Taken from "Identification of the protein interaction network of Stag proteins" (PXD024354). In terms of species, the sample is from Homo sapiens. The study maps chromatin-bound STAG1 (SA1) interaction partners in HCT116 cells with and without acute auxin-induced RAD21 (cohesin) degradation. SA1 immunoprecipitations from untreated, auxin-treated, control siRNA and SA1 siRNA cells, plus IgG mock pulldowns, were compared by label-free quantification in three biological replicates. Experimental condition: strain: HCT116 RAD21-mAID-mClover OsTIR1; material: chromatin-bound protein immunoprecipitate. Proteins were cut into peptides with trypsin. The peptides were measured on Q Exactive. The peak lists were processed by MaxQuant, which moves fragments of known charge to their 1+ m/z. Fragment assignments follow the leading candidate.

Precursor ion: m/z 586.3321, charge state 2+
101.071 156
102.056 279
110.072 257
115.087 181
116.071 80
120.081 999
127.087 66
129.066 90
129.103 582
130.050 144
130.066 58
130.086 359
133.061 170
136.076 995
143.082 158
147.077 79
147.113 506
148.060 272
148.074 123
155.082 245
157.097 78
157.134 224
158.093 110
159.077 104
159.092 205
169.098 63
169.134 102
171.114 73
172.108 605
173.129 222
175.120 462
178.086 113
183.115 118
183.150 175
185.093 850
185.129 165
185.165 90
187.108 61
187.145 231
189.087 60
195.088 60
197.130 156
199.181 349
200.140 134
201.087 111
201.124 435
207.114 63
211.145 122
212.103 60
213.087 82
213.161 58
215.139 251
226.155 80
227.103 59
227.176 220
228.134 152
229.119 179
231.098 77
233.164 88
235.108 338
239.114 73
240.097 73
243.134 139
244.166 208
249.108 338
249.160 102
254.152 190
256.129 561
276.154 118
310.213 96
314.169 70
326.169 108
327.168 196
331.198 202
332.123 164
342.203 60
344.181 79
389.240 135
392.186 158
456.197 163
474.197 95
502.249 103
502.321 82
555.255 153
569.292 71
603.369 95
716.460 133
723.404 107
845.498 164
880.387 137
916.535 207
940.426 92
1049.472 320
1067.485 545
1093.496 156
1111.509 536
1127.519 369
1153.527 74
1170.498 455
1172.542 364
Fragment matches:
- y1 +K, 147.113
- y5, 603.369
- y6 +L, 716.460
- y7 +E, 845.498
- b4, 327.168
- b6 +EL, 569.292
- y1-H2O, 129.103
- y1-NH3, 130.086
- b2-H2O, 155.082
- b3-H2O, 212.103
- imm E, 102.056
Peptide: TAGPELGSRRK
Match confidence: highly likely
Chemical formula: C48H86N18O16; Calculated mass: 1170.6469 Da; Precursor error: +2.3 ppm; Bond coverage: 4 of 10; Neutral mass: 1170.650 Da; Residues whose order the peaks leave open: T1-P4, G7-R10